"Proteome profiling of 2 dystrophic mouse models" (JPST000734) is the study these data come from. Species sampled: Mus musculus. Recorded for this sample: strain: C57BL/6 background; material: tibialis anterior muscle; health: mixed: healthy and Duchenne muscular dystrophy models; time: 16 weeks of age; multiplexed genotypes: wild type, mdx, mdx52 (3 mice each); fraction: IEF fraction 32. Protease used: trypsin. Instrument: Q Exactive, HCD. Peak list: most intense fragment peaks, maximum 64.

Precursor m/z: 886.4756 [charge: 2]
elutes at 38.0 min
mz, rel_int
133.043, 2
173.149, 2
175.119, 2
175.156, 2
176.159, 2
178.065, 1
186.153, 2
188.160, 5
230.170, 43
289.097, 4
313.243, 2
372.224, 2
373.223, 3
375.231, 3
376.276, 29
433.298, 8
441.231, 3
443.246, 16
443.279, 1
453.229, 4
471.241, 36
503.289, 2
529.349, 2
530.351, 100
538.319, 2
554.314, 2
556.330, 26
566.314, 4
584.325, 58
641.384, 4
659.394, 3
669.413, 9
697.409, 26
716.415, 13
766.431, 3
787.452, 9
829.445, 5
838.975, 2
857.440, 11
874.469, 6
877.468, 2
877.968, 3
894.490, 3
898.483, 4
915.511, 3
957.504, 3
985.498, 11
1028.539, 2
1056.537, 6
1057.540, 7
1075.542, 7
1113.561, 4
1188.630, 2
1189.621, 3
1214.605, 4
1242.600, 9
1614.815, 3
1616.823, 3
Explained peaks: C(cam) immonium 133.043 | intact tag 230.170 | int(C[Carbamidomethyl]Q) 289.097 | y1 376.276 | y2 433.298 | a3 443.246 | b3-H2O 453.229 | b3 471.241 | y3 530.351 | a4 556.330 | b4-H2O 566.314 | b4 584.325 | y4-H2O 641.384 | y4 659.394 | a5 669.413 | b5 697.409 | y5 716.415 | y6 787.452 | a6 829.445 | b6 857.440 | parent-H2O++ 877.468 | parent-NH3++ 877.968 | y7-NH3 898.483 | y7 915.511 | a7 957.504 | b7 985.498 | a8 1028.539 | b8 1056.537 | y8-H2O 1057.540 | y8 1075.542 | b9 1113.561 | y9 1188.630 | a10 1214.605 | b10 1242.600
Proposed peptide: [TMT6plex]-D[Dehydrated]GSLIC[Carbamidomethyl]QAGEPGK[TMT6plex]
Probability: 60%
Could also be: [TMT6plex]-DGS[Dehydrated]LIC[Carbamidomethyl]QAGEPGK[TMT6plex] (30%)
Protein match: Myomesin 2 (Myom2, Q14BI5); Taxon: Mus musculus; Measured neutral mass: 1770.937 Da